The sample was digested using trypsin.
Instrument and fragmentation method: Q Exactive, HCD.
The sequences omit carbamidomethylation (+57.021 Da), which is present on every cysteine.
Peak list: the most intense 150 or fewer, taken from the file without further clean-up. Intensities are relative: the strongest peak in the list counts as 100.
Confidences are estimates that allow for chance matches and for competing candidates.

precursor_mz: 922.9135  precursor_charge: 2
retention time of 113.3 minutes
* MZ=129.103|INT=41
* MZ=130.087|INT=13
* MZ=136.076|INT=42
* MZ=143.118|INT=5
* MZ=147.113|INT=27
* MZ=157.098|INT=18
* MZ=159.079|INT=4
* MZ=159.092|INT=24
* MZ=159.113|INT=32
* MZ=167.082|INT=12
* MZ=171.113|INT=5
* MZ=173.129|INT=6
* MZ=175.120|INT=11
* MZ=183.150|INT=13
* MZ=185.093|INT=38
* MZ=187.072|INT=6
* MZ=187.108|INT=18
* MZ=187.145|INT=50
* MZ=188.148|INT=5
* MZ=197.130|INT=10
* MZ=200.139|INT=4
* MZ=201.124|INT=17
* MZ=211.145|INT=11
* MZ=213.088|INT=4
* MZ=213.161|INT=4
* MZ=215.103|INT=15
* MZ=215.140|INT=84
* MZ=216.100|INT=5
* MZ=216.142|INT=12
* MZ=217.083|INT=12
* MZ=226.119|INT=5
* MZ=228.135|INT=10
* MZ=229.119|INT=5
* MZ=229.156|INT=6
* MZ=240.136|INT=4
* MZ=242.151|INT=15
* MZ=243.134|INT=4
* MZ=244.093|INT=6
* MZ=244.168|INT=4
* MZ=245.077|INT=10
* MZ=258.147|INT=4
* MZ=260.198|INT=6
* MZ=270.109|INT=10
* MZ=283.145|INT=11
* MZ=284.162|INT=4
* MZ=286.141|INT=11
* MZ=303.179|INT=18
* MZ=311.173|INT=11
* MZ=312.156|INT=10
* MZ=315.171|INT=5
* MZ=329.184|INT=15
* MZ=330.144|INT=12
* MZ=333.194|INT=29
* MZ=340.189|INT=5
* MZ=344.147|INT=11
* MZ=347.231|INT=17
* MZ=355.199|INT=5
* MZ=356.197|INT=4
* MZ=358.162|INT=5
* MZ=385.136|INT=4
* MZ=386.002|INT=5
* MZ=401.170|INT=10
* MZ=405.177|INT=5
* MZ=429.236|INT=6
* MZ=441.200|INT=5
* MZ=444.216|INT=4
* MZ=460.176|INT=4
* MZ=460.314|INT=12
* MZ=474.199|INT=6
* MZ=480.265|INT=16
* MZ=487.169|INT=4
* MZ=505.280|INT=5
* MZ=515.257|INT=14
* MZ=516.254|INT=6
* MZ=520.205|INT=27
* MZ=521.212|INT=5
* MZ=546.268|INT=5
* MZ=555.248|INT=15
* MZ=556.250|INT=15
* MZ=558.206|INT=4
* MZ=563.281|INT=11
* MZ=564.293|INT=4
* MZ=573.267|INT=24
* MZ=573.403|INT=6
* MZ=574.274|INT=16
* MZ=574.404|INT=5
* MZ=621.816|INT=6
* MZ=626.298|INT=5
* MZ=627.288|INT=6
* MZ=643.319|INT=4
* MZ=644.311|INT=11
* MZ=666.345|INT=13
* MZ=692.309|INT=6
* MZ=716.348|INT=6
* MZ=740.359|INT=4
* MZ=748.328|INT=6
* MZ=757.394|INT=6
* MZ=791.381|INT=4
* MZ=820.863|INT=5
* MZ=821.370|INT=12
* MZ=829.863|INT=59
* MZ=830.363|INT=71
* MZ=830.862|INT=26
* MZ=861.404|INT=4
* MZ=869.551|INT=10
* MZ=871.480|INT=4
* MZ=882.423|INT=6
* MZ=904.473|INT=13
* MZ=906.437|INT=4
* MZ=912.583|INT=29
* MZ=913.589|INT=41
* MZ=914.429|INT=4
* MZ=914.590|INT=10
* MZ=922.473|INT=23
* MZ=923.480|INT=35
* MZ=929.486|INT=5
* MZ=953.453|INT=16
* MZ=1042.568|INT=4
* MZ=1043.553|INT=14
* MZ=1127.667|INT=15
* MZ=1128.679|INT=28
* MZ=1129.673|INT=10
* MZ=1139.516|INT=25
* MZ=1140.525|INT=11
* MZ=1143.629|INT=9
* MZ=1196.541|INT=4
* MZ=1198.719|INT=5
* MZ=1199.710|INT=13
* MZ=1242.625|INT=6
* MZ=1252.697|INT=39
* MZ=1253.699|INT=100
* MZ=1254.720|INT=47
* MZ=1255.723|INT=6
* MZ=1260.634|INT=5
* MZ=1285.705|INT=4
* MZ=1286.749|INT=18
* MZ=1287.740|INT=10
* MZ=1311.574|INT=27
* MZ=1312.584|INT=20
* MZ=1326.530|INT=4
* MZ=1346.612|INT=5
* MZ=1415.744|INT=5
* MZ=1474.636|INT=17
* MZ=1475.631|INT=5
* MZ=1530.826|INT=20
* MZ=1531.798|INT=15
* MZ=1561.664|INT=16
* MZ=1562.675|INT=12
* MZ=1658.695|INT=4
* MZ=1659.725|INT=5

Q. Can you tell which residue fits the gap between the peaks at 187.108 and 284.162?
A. Taking the difference yields 97.054, in agreement with proline (P), residue mass 97.053.

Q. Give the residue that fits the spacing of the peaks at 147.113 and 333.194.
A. Taking the difference yields 186.081, in agreement with tryptophan (W), residue mass 186.079.

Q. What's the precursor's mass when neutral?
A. 1843.812 Da. Working: subtract the proton mass 1.00728 from the m/z, then multiply by 2.

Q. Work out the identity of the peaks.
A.
  129.103 y1-18
  130.087 y1-17
  136.076 immonium Y
  147.113 y1
  159.092 immonium W
  159.113 a2
  187.108 b2
  284.162 b3
  333.194 y2
  405.177 int(PSYG)
  474.199 int(ASEW)
  480.265 y3
  516.254 b5-18
  520.205 int(PSYGD)
  521.212 int(PSYGD) iso1
  573.267 b6-18
  574.274 b6-18 iso1
  666.345 y4
  820.863 y14-18(2+)
  829.863 y14(2+)
  830.363 y14(2+) iso1
  830.862 y14(2+) iso2
  882.423 y6
  953.453 y7
  1139.516 y9
  1140.525 y9 iso1
  1311.574 y11
  1312.584 y11 iso1
  1474.636 y12
  1475.631 y12 iso1
  1561.664 y13
  1562.675 y13 iso1

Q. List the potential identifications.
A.
#1 SVPSYGDGEASEWFWK (99%)

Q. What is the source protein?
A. alpha-L-fucosidase (NEMVEDRAFT_v1g120822, A7SJT4), residues 54 to 69.

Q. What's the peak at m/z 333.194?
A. Ion y2 is the peak at m/z 333.194: the last 2 residues (WK), charge 1+.

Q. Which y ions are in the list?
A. y1, y2, y3, y4, y6, y7, y9, y11, y12, y13 and y14.

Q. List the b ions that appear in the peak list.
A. b2 and b3.